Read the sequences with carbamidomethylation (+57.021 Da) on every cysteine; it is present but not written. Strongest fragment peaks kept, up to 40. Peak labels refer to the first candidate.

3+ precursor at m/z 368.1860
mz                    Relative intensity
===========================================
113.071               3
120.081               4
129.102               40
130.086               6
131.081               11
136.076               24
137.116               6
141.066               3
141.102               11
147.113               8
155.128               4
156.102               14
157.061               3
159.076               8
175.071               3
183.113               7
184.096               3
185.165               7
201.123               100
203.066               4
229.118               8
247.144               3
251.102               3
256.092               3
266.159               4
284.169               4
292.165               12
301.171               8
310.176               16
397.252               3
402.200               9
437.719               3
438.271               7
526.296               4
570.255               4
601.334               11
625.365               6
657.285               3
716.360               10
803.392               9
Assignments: y1 +K = 147.113 | y2 +Y = 310.176 | y3 +K = 438.271 | y4 +Y = 601.334 | y4(2+) = 301.171 | y5 +D = 716.360 | y6 +S = 803.392 | y6(2+) = 402.200 | y7(2+) +A = 437.719 | b2 +DI = 229.118 | y1-18 = 129.102 | y1-17 = 130.086 | y2-18 = 292.165 | a2 = 201.123 | int(AS-28) = 131.081 | int(AS-18) = 141.066 | int(AS) = 159.076 | int(SD-28) = 175.071 | int(SD) = 203.066 | int(DYKY) = 570.255 | Y immonium = 136.076
Candidate peptides:
- DIASDYKYK, moderate, 80%
- N[+0.9840]IASDYKYK, very low, 10%

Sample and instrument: organism=Homo sapiens. Conditions of this sample: material: breast tumour tissue (FFPE) spiked with super-SILAC mix. Protease used: trypsin. Fragmentation used: HCD.